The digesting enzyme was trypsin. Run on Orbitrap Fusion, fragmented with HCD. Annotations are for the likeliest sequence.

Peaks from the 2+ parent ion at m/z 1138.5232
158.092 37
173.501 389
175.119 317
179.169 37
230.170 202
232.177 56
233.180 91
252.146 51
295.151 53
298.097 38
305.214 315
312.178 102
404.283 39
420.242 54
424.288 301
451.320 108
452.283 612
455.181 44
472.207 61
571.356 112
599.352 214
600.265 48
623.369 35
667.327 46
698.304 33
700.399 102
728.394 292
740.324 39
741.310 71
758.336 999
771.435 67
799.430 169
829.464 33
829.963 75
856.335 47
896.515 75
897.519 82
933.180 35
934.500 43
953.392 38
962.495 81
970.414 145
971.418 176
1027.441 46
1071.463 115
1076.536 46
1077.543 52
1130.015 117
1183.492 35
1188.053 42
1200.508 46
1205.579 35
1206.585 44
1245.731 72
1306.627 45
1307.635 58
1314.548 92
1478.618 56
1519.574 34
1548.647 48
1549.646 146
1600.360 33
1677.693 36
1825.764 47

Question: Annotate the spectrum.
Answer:
* 158.09 = y(1)-17
* 175.12 = y(1)
* 295.15 = y(2)-17
* 298.10 = internal C[+57.0215]H
* 305.21 = tag ion
* 312.18 = y(2)
* 424.29 = a(1)
* 452.28 = b(1)
* 455.18 = y(3)-17
* 472.21 = y(3)
* 571.36 = a(2)
* 599.35 = b(2)
* 600.27 = y(4)
* 700.40 = a(3)
* 728.39 = b(3)
* 740.32 = y(6)-18
* 741.31 = y(6)-17
* 758.34 = y(6)
* 771.44 = a(4)
* 799.43 = b(4)
* 856.34 = y(7)-17
* 934.50 = a(5)
* 953.39 = y(8)-17
* 962.50 = b(5)
* 970.41 = y(8)
* 971.42 = y(8) isotope
* 1071.46 = y(9)
* 1076.54 = b(6)
* 1077.54 = b(6) isotope
* 1130.02 = parent-17^2
* 1200.51 = y(10)
* 1205.58 = b(7)
* 1206.59 = b(7) isotope
* 1306.63 = b(8)
* 1307.64 = b(8) isotope
* 1314.55 = y(11)
* 1548.65 = y(13)
* 1677.69 = y(14)

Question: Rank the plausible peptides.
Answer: [+304.2071]-FFEAYNETPDGTQC[+57.0215]HR
Est. probability: 0.99
Next best: n/a

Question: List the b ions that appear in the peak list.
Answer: b1, b2, b3, b4, b5, b6, b7 and b8.

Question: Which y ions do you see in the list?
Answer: y1, y2, y3, y4, y6, y8, y9, y10, y11, y13 and y14.

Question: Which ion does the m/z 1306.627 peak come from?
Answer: m/z: 1306.627 | Ion: b(8) | Description: the first 8 residues (FFEAYNET), charge 1+

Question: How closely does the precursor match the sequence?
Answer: Calc. m/z 1138.5217, error +1.3 ppm.